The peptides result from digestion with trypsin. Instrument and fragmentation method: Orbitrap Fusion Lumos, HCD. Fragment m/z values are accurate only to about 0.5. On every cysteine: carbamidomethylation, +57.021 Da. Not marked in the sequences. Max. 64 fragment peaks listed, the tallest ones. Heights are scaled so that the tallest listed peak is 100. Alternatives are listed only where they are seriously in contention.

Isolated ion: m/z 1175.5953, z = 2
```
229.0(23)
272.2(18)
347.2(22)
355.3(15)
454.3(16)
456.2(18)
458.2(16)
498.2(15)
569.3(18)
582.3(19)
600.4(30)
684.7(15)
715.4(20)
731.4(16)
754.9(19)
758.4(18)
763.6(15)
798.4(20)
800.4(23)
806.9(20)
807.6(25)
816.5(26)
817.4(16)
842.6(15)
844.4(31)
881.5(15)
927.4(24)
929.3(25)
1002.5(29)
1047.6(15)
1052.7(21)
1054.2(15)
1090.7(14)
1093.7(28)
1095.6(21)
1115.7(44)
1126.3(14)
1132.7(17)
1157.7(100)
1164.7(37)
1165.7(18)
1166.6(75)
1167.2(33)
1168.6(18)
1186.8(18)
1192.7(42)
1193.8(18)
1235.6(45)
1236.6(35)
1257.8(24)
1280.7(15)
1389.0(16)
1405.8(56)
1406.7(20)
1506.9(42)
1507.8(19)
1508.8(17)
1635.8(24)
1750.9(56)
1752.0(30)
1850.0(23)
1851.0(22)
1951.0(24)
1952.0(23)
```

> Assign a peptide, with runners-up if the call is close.
KDGVTVDETGIAANATSMLESLK 0.99

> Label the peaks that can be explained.
y3 347.2
b6-H2O 582.3
b6 600.4
b7 715.4
a8 816.5
b8 844.4
b18^2+ 881.5
b9-H2O 927.4
b10 1002.5
y21^2+ 1054.2
y10 1093.7
b11 1115.7
y11 1164.7
y11 13C 1165.7
parent-H2O^2+ 1166.6
b12-H2O 1168.6
b12 1186.8
y12 1235.6
y12 13C 1236.6
b13 1257.8
y14 1405.8
y14 13C 1406.7
y15 1506.9
y15 13C 1507.8
y16 1635.8
y17 1750.9
y17 13C 1752.0
y18 1850.0
y18 13C 1851.0
y19 1951.0
y19 13C 1952.0

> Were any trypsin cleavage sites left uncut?
1 missed, following K1.

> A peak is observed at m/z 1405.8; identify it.
Identity of m/z 1405.8: y14 - the last 14 residues (GIAANATSMLESLK), charge 1+.

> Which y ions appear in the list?
y3, y10, y11, y12, y14, y15, y16, y17, y18, y19 and y21.

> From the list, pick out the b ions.
b6, b7, b8, b10, b11, b12, b13 and b18.